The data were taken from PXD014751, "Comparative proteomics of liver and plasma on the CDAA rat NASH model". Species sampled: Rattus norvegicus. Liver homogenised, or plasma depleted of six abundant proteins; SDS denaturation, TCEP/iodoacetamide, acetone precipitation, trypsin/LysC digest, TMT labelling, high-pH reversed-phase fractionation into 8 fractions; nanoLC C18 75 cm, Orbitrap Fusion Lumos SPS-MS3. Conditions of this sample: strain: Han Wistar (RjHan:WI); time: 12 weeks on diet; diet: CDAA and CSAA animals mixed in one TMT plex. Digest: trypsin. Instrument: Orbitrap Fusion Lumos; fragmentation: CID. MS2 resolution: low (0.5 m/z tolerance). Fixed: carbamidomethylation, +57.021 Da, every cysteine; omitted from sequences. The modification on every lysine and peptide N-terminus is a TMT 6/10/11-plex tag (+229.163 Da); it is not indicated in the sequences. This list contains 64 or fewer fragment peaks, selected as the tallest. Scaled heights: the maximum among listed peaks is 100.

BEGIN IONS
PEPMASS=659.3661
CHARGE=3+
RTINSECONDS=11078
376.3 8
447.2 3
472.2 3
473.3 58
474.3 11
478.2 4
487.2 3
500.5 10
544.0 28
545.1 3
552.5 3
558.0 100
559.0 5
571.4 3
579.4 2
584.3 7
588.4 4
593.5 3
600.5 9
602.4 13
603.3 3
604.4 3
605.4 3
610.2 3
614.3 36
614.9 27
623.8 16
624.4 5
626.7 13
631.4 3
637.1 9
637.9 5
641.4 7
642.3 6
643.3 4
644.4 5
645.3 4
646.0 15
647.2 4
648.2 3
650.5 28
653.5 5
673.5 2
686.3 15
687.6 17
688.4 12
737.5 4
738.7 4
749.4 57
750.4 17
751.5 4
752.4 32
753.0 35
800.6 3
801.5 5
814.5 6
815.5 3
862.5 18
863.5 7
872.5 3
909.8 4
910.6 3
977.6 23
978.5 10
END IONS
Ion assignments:
y1 +K 376.3
y2 +P 473.3
y3 +E 602.4
y4 +F 749.4
y5 +I 862.5
y6^2 +H 500.5
y8^2 +QY 646.0
b3 +DIL 571.4
b4 +D 686.3
b5 +Q 814.5
b6 +Y 977.6
b7^2 +H 558.0
b8^2 +I 614.3
b10^2 +FE 752.4
y8-H2O^2 637.1
y2 M+1 474.3
y3 M+1 603.3
y4 M+1 750.4
b5 M+1 815.5
y5 M+1 863.5
b6 M+1 978.5
What it could be:
- DILDQYHIFEPK | 99%
Chemical formula: C87[13C]8H144N18[15N]2O25
Error: -2.8 ppm
Cleavages seen: 9 of 11
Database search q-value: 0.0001
Termini: one end was not made by the enzyme
Residues the ladder does not order: D1-L3